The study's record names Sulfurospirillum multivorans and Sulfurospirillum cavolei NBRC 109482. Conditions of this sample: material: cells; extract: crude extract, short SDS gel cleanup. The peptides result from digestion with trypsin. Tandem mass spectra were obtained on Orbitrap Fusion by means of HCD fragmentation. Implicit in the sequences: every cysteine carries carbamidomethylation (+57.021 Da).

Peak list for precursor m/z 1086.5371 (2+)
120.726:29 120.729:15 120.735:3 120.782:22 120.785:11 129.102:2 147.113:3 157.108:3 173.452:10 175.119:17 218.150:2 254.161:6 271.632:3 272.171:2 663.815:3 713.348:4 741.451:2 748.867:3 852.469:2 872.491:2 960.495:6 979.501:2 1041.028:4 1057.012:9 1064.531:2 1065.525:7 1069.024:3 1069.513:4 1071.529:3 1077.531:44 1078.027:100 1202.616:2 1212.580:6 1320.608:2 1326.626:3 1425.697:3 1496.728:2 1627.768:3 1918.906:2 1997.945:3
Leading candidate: RPQASAQLCAENVAMQLER
Conf.: good
Modifications: only the fixed ones; Share of listed intensity explained: 63%; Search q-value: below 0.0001; Species: Sulfurospirillum multivorans; Measured neutral mass: 2171.060 Da
Marked peaks: 175.119 [y1]; 960.495 [y8]; 1320.608 [y11]; 1918.906 [y17]; 254.161 [b2]; 852.469 [b8]; 1212.580 [b11]; 1326.626 [b12]; 663.815 [b12(2+)]; 1425.697 [b13]; 713.348 [b13(2+)]; 1496.728 [b14]; 748.867 [b14(2+)]; 1627.768 [b15]; 1997.945 [b18]; 157.108 [y1-H2O]; 1071.529 [y9-H2O]; 1065.525 [b10-H2O]; 1077.531 [precursor-H2O(2+)]; 1078.027 [precursor-NH3(2+)]